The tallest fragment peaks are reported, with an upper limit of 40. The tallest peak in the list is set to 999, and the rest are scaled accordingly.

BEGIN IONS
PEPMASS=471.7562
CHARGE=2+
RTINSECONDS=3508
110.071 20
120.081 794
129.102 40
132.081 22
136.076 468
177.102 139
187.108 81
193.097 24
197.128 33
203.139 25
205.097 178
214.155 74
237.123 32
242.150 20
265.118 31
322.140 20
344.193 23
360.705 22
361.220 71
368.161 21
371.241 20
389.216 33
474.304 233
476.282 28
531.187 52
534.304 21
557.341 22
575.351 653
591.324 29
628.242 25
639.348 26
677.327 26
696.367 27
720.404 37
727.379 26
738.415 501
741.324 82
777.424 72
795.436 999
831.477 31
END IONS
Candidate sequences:
1. FGYTLRSV: 0.99
Chemical formula: C44H67N11O12
Monoisotopic mass: 941.4971 Da
Cleavages seen: 5 of 7
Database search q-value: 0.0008
Protein: Heparin cofactor 2 (SERPIND1, P05546)
Observed mass: 941.498 Da
Assignments:
361.220  y3
474.304  y4
575.351  y5
738.415  y6
795.436  y7
205.097  b2
368.161  b3
187.108  y2-H2O
344.193  y3-NH3
557.341  y5-H2O
720.404  y6-H2O
360.705  y6-H2O^2+
777.424  y7-H2O
389.216  y7-H2O^2+
177.102  a2
237.123  internal-YT-CO
265.118  internal-YT
322.140  internal-GYT
371.241  internal-TLR
534.304  internal-YTLR
120.081  immonium F
136.076  immonium Y

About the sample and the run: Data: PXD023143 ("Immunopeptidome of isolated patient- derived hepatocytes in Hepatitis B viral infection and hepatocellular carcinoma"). Sample organism: Homo sapiens. Sample details: extract: HLA-I bound peptides (immunoprecipitation). No protease was added before measurement. Instrument used: Orbitrap Fusion Lumos. Fragmentation used: HCD.